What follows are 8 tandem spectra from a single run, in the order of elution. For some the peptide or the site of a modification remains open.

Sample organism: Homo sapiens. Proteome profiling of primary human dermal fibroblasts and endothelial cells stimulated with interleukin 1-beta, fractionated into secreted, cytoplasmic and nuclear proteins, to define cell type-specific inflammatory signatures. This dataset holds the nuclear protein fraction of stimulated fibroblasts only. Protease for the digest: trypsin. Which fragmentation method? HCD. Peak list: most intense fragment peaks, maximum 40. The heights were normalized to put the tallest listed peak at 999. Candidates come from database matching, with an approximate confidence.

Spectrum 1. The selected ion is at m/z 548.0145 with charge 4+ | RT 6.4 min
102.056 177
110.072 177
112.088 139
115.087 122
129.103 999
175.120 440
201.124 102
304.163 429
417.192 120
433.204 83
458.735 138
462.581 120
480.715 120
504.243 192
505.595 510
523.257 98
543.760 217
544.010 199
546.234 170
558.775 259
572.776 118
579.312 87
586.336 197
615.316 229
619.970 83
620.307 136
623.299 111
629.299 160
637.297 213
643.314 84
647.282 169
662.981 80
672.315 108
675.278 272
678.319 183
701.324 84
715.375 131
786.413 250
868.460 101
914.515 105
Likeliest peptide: RMEEEERLAEQQRAEER
Confidence in the match: 99%
Elemental formula: C86H145N31O34S
Precursor error: -0.1 ppm
Protein match: Plectin (PLEC, Q15149)
Protein positions: 1480-1496
Precursor neutral mass: 2188.029 Da
Order taken from the database: M2-E3, Q12-R13
Identified fragments: 102.056 immonium E, 112.088 immonium R-NH3, 175.120 y1, 304.163 y2, 417.192 b3, 433.204 y3, 458.735 y7^2, 462.581 y11^3, 480.715 b7^2, 504.243 y4, 505.595 y12^3, 523.257 y8^2, 543.760 parent-NH3^4, 544.010 parent-NH3^4 13C, 546.234 b4, 558.775 y9^2, 572.776 b9^2, 615.316 y10^2, 629.299 b15^3, 637.297 b10^2, 643.314 y5-NH3, 647.282 a5, 672.315 b16^3, 675.278 b5, 678.319 y16^3, 701.324 b11^2

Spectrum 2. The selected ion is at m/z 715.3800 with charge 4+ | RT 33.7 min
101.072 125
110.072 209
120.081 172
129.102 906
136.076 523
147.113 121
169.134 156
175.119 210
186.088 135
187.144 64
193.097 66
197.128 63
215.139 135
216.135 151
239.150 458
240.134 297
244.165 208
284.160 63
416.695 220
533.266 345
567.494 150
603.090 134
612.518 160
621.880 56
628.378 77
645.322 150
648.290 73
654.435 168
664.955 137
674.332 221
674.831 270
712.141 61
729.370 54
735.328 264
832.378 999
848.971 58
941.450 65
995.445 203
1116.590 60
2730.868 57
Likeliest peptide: QKPVSKPGPN(deam)KVTSSITIYPSDSSSPR
Confidence in the match: 35%
Alternative assignments: QKPVSKPGPNKVTSSITIYPSDSSSPR isolated at M+1 (20%)
Either deamidation, or the instrument picked a heavier isotope.
Precursor neutral mass: 2857.491 Da
Identified fragments under the best match: 101.072 a1, 120.081 b2-H2O^2, 136.076 immonium Y, 169.134 int. PV-CO, 175.119 y1, 187.144 int. IT-CO, 197.128 int. PV, 215.139 int. IT, 216.135 int. SK, 239.150 b2-H2O, 240.134 b2-NH3, 284.160 int. PVS, 416.695 y8^2, 533.266 y5, 648.290 y6, 735.328 y7, 832.378 y8, 995.445 y9

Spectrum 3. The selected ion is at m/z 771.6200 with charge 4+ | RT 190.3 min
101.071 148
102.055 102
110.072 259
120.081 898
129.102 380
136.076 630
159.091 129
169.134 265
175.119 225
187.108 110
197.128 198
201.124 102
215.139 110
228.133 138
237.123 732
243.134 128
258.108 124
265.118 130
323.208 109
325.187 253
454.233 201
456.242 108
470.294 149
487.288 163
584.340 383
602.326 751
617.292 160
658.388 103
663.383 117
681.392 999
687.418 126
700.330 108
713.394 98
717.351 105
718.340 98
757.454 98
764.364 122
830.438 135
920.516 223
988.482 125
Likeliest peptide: TYPVQEYFLEDC(cam)IQ(deam)MTHFVPPPKDK
Confidence in the match: 40%
Alternative assignments: TYPVQEYFLEDC(cam)IQMTHFVPPPKDK isolated at M+1 (20%)
Either deamidation, or the instrument picked a heavier isotope.
Precursor neutral mass: 3082.451 Da
Identified fragments under the best match: 101.071 immonium Q, 102.055 immonium E, 110.072 immonium H, 120.081 immonium F, 129.102 y1-H2O, 136.076 immonium Y, 169.134 int. PV-CO, 187.108 y3-NH3^2, 197.128 int. PV, 215.139 int. LE-CO, 228.133 int. VQ, 237.123 a2, 243.134 int. LE, 258.108 int. QE, 265.118 b2, 323.208 int. PPK, 325.187 int. PVQ, 454.233 int. PVQE, 487.288 y4, 584.340 y5, 617.292 int. PVQEY, 663.383 y6-H2O, 681.392 y6, 700.330 b6-H2O, 718.340 b6, 764.364 int. PVQEYF

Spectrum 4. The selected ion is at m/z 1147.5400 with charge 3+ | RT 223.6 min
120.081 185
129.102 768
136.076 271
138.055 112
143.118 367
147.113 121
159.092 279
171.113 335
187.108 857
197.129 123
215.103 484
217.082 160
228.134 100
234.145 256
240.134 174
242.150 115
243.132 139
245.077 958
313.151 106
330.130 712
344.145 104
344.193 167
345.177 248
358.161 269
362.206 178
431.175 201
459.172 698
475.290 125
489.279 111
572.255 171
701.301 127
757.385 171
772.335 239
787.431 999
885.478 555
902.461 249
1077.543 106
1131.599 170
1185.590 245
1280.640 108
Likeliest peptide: DVDEIEAWISEKLQ(deam)TASDESYKDPTNIQSK
Confidence in the match: 65%
Alternative assignments: DVDEIEAWISEKLQTASDESYKDPTNIQSK isolated at M+1 (25%)
Either deamidation, or the instrument picked a heavier isotope.
Protein match: Spectrin alpha chain, non-erythrocytic 1 (SPTAN1, Q13813)
Protein positions: 1559-1588
Precursor neutral mass: 3439.598 Da
Identified fragments under the best match: 129.102 y1-H2O, 136.076 immonium Y, 147.113 y1, 159.092 immonium W, 187.108 a2, 215.103 b2, 217.082 int. SE, 228.134 int. NI, 234.145 y2, 242.150 int. IQ, 243.132 int. EI, 245.077 int. DE, 313.151 int. PTN, 330.130 b3, 344.145 int. VDE, 344.193 y3-H2O, 345.177 y3-NH3, 358.161 int. DEI, 362.206 y3, 431.175 a4, 459.172 b4, 475.290 y4, 572.255 b5, 701.301 b6, 772.335 b7, 787.431 y7, 902.461 y8, 1077.543 y19^2, 1280.640 y11

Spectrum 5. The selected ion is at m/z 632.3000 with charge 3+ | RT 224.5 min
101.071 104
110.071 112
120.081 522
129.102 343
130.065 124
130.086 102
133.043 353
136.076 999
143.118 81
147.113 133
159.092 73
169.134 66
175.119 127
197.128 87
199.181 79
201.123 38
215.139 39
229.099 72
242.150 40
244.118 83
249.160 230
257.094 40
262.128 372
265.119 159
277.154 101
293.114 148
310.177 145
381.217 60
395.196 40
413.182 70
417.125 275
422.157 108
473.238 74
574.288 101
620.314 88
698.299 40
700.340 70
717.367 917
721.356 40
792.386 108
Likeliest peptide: YLYEEYLQ(deam)AFTYYK
Confidence in the match: 65%
Alternative assignments: YLYEEYLQAFTYYK isolated at M+1 (35%)
Either deamidation, or the instrument picked a heavier isotope.
Protein match: ATP-binding cassette sub-family D member 3 (ABCD3, P28288)
Protein positions: 161-174
Precursor neutral mass: 1893.878 Da
Identified fragments under the best match: 120.081 immonium F, 129.102 y1-H2O, 130.086 y1-NH3, 136.076 immonium Y, 147.113 y1, 249.160 a2, 277.154 b2, 310.177 y2, 422.157 int. YEE, 473.238 y3, 574.288 y4, 698.299 b5, 721.356 y5, 792.386 y6

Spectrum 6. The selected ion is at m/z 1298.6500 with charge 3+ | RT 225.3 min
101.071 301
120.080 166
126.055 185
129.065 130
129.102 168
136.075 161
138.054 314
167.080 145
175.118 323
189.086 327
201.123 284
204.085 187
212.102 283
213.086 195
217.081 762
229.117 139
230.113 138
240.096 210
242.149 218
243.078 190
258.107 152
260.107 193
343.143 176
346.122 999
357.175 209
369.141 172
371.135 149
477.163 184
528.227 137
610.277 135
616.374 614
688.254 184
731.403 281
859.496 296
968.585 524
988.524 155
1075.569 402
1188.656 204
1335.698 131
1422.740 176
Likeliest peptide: SEEMQTVQQEQLLQETQALQQSFLSEKDSLLQR isolated at M+1
Confidence in the match: 85%
Elemental formula: C164H270N46O61S
Protein match: Plectin (PLEC, Q15149)
Protein positions: 2610-2642
Precursor neutral mass: 3892.928 Da (M+1 peak)
Order taken from the database: S1-E2, Q5-Q21, S22-F23, S25-E26, S29-Q32
Identified fragments: 101.071 immonium Q, 120.080 immonium F, 175.118 y1, 189.086 a2, 201.123 int. TV, 212.102 int. QT-H2O, 217.081 b2, 230.113 int. QT, 240.096 int. QE-H2O, 242.149 int. QL, 258.107 int. QE, 260.107 int. MQ, 346.122 b3, 477.163 b4, 616.374 y5, 688.254 b6-H2O, 731.403 y6, 859.496 y7, 1075.569 y9, 1188.656 y10, 1422.740 y12

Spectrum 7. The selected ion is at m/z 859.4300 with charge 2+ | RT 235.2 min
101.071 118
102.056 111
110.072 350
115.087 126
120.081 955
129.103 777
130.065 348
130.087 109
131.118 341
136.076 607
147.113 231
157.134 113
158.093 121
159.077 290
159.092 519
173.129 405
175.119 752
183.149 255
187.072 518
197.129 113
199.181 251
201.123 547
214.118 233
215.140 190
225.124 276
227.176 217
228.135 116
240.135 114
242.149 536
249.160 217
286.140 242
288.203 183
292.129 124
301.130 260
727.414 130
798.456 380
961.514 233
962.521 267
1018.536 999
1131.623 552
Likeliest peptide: DAVN(deam)WLGYAYLYIR
Confidence in the match: 98%
Elemental formula: C83H116N18O22
Precursor error: -3.3 ppm
Protein match: U5 small nuclear ribonucleoprotein 200 kDa helicase (SNRNP200, O75643)
Protein positions: 915-928
Precursor neutral mass: 1716.845 Da
Order taken from the database: D1-A2, N4-W5, Y10-Y12
Identified fragments: 136.076 immonium Y, 158.093 y1-NH3, 159.077 a2, 159.092 immonium W, 175.119 y1, 187.072 b2, 286.140 b3, 288.203 y2, 292.129 int. GYA, 727.414 y5, 798.456 y6, 961.514 y7, 962.521 y7 13C, 1018.536 y8, 1131.623 y9

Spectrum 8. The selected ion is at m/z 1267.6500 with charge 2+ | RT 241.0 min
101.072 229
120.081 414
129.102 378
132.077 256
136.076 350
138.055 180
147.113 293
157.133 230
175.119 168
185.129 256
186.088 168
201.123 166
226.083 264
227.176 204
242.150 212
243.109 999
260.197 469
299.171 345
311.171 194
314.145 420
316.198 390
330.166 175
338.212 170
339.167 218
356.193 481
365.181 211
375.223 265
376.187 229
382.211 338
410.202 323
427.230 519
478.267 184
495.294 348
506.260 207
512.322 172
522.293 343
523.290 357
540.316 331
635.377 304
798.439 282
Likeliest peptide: LANQLLTDLVDDNYFYLFDLK isolated at M+1
Confidence in the match: 90%
Elemental formula: C119H177N25O36
Protein match: Pre-mRNA-processing-splicing factor 8 (PRPF8, Q6P2Q9)
Protein positions: 241-261
Precursor neutral mass: 2533.285 Da (M+1 peak)
Order taken from the database: L1-A2, L6-F15
Identified fragments: 101.072 immonium Q, 120.081 immonium F, 129.102 y1-H2O, 136.076 immonium Y, 147.113 y1, 157.133 a2, 185.129 b2, 186.088 int. AN, 227.176 int. LL, 242.150 int. QL, 243.109 int. NQ, 260.197 y2, 299.171 b3, 314.145 int. ANQ, 330.166 int. LTD, 356.193 int. NQL, 375.223 y3, 376.187 int. LFD, 410.202 b4-NH3, 427.230 b4, 512.322 a5, 522.293 y4, 523.290 b5-NH3, 540.316 b5, 635.377 y5, 798.439 y6